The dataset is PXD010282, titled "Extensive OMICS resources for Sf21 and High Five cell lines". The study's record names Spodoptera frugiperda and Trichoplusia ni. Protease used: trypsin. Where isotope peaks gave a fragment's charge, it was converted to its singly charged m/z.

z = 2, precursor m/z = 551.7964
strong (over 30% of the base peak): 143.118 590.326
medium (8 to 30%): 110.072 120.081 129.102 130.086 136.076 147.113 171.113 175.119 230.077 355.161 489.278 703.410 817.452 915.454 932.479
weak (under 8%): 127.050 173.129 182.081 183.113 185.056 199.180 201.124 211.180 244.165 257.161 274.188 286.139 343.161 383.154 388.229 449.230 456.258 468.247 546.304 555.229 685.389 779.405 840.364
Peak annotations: {"143.118": "a2", "171.113": "b2", "175.119": "y1", "230.077": "internal-DN", "257.161": "y2-NH3", "274.188": "y2", "286.139": "b3", "343.161": "internal-IDN", "383.154": "b4-NH3", "388.229": "y3", "489.278": "y4", "590.326": "y5", "703.410": "y6", "817.452": "y7", "915.454": "y8-NH3", "932.479": "y8"}
Rank 1: GIDNLTTNVR
Confidence: almost certain
PTMs: none | Monoisotopic mass: 1101.5778 Da | Precursor error: +0.4 ppm | Bonds covered: 8 of 9 | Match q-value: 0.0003 | Observed mass: 1101.578 Da | Residues whose order the peaks leave open: G1-I2